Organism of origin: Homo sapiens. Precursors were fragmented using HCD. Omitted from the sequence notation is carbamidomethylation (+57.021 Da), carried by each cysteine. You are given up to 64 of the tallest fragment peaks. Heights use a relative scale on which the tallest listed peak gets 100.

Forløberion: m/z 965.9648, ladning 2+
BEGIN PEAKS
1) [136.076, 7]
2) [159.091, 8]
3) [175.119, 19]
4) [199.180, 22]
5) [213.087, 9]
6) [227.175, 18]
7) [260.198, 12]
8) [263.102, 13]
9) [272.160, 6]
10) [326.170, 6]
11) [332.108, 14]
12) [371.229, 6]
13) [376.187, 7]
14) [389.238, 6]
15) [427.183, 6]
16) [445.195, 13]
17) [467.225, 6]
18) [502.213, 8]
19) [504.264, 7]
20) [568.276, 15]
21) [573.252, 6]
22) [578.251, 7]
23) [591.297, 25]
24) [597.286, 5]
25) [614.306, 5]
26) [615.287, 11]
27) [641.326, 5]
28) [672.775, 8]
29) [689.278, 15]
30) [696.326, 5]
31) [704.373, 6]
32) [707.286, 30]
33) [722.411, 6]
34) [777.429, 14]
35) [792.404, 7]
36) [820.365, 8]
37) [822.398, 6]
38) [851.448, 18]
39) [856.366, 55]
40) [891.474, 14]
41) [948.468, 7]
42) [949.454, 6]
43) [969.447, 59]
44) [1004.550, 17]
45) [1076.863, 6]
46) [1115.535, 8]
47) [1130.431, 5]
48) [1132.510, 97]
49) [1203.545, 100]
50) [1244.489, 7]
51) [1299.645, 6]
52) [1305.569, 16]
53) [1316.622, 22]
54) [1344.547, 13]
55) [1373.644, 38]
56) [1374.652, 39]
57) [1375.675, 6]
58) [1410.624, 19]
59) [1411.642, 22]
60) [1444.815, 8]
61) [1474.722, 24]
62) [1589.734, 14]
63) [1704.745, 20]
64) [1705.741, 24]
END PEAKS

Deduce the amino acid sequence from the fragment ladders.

Precursor neutral mass is 1929.915 Da (m/z 965.9648, charge state 2+).

y series, C-terminal residue first, counted from water plus a proton (19.018):
y1 175.119: +156.101 = R
y3 467.225: +292.106 = a gap (could be E + Y, in either order)
y4 568.276: +101.051 = T
y5 696.326: +128.050 = Q
y6 856.366: +160.040 = C(+57.02)
y7 969.447: +113.081 = L/I
y8 1132.510: +163.063 = Y
y9 1203.545: +71.035 = A
y10 1316.622: +113.077 = L/I
y11 1373.644: +57.022 = G
y13 1589.734: +216.090 = a gap (could be D + T, or E + S, in either order)
y14 1704.745: +115.011 = D
The last y ion falls 226.18 short of MH+, which corresponds to possibly L/I + L/I

b series from the N-terminal end, starting value H+ (1.007):
b2 227.175: +226.168 = possibly L/I + L/I
b 615.287: +388.112 = an unresolved gap

Combined: <gap 226.168>D<gap 216.090>GLAYLCQT<gap 292.106>R. These steps give only the mass of each gap. L stands for leucine or isoleucine, which have the same mass.

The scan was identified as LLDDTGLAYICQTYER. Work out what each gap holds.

226.168 = LL (calculated 226.168)
216.090 = DT (calculated 216.075)
292.106 = YE (calculated 292.106)
The whole peptide comes to 1929.914 Da, against 1929.915 measured.

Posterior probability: 99%
Ion assignments:
136.076: Y immonium
175.119: y1+
199.180: a2+
227.175: b2+
272.160: internal-TGL
332.108: internal-DDT
445.195: internal-LDDT
467.225: y3+
568.276: y4+
597.286: b6-H2O+
615.287: b6+
696.326: y5+
856.366: y6+
969.447: y7+
1132.510: y8+
1203.545: y9+
1316.622: y10+
1373.644: y11+
1374.652: y11+ 13C
1474.722: y12+
1589.734: y13+
1704.745: y14+
1705.741: y14+ 13C